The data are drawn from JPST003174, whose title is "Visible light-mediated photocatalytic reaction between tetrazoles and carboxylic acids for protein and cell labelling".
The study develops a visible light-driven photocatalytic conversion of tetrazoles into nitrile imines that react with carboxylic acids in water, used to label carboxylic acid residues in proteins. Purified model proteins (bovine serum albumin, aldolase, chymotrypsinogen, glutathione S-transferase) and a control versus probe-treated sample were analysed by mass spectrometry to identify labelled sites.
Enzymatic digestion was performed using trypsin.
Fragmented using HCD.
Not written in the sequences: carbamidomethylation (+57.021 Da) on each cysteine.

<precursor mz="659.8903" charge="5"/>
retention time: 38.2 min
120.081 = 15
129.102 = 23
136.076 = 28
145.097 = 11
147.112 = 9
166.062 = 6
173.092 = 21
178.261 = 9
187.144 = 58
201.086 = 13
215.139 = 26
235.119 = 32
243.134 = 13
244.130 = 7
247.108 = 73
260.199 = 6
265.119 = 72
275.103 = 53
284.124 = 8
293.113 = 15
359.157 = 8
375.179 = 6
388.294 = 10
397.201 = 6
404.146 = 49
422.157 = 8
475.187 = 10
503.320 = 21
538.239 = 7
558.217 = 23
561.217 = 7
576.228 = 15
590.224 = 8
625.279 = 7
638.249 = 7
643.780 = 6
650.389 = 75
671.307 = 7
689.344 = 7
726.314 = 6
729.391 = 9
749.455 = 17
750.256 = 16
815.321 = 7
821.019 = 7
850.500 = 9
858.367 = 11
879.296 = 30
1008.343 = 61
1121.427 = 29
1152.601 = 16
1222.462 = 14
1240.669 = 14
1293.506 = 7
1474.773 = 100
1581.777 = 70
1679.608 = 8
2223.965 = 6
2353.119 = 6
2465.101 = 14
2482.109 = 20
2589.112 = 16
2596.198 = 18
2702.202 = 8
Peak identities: y1 at 147.11, y2 at 260.20, y3 at 388.29, y4 at 503.32, y5 at 650.39, y6 at 749.46, y7 at 850.50, y13 at 1581.78, y21 at 2589.11, y22 at 2702.20, b2 at 293.11, b3 at 422.16, y1-H2O at 129.10, b2-H2O at 275.10, b3-H2O at 404.15, b4-H2O at 475.19, b5-H2O at 576.23, a2 at 265.12, int. KDD at 359.16, Imm-F at 120.08, Imm-Y at 136.08
Putative peptide: EYEATLEECCAKDDPH[Oxidation]ACYSTVFDKLK (very weak, 20%); else EYEATLEECCAKDDP[Oxidation]HACYSTVFDKLK (very weak, 15%); else something unlisted (moderate, 65%)
Observed mass: 3294.415 Da